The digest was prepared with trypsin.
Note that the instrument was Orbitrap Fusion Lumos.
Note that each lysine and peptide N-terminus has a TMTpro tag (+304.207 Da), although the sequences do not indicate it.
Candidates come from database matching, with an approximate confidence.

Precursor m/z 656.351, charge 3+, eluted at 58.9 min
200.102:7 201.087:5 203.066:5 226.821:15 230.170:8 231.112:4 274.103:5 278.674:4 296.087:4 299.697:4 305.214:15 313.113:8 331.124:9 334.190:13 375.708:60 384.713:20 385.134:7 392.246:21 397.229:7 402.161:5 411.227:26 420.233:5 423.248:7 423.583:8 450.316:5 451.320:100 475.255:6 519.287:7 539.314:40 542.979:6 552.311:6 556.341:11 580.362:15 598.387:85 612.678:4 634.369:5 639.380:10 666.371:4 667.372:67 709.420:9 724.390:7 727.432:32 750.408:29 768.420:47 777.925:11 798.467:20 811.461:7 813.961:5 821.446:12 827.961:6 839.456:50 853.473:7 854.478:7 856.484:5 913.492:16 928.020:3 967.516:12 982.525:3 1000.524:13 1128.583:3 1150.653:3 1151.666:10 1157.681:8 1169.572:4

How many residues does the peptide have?
The peptide has 12 residues.

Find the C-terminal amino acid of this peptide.
Lysine (K)

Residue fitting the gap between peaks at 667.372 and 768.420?
Here the gap is 101.048, a match for threonine (T) with its residue mass of 101.048.

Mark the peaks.
m/z 451.32: y1 +K
m/z 598.39: y2 +F
m/z 299.70: y2²⁺
m/z 727.43: y3 +E
m/z 798.47: y4 +A
m/z 913.49: y5 +D
m/z 1000.52: y6 +S
m/z 1128.58: y7 +Q
m/z 392.25: b1 +S
m/z 539.31: b2 +F
m/z 667.37: b3 +Q
m/z 768.42: b4 +T
m/z 839.46: b5 +A
m/z 967.52: b6 +Q
m/z 1169.57: b8 +SD
m/z 709.42: y3-H2O
m/z 750.41: b4-H2O
m/z 821.45: b5-H2O
m/z 639.38: a3
m/z 811.46: a5
m/z 200.10: int(AQ)
m/z 201.09: int(AE)
m/z 203.07: int(SD)
m/z 274.10: int(SDA)
m/z 313.11: int(QSD-H2O)
m/z 331.12: int(QSD)
m/z 402.16: int(AQSD)
m/z 305.21: cleaved tag

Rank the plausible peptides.
SFQTAQSDAEFK
Conf.: 0.99
Close rivals: none in contention